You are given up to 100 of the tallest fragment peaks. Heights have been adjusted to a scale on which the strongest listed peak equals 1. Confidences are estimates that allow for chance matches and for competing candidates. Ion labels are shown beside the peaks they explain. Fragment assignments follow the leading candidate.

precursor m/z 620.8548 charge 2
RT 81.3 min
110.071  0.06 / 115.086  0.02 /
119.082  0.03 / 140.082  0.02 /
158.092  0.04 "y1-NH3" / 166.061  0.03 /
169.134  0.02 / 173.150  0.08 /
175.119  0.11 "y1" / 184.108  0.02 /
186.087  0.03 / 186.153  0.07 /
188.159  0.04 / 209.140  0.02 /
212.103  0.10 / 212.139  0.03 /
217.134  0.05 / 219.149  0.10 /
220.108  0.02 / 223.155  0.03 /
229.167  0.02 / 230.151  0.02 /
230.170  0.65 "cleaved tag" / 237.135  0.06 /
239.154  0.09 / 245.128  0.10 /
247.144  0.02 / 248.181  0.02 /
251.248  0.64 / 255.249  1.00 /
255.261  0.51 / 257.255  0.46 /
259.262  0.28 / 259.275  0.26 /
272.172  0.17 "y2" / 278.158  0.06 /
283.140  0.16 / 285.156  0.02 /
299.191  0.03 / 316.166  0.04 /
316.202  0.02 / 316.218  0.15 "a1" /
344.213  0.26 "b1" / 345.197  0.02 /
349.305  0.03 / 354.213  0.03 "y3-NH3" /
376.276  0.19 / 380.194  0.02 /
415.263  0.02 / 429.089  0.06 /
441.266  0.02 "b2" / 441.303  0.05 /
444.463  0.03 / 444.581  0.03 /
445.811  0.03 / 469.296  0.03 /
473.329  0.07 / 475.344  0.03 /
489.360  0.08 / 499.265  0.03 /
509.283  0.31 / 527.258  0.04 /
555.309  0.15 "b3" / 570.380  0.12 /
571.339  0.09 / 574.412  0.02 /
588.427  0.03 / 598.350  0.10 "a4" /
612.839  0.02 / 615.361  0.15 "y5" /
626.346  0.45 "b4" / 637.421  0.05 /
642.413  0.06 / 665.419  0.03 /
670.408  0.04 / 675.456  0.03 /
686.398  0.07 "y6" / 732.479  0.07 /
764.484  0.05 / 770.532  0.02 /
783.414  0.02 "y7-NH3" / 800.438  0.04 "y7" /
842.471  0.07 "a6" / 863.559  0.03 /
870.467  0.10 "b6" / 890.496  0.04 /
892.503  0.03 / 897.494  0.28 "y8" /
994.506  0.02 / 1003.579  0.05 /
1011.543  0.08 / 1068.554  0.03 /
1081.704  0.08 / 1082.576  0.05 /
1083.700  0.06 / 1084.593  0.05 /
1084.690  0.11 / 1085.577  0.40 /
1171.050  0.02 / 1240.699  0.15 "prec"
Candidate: [+229.1629]-NPNAPFVPR
Posterior probability: 99%
Molecular formula: C54[13C]4H90N15[15N]O14
Mass error: +1.9 ppm
Explained intensity: 29%
Stretches of unproven order: P5-F6

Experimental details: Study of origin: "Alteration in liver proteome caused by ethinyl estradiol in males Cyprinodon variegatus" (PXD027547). In terms of species, the sample is from Cyprinodon variegatus. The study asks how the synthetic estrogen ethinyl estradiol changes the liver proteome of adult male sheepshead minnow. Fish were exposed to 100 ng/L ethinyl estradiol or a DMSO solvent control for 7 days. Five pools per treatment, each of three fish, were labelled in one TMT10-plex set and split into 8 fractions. The sample: run type: fraction series; material: liver; sex: male; TMT mix: 5 ethinyl estradiol 100 ng/L pools and 5 solvent control (DMSO) pools; time: 7 days exposure. Proteolysis: trypsin. What were the spectra measured on? LTQ Orbitrap Elite.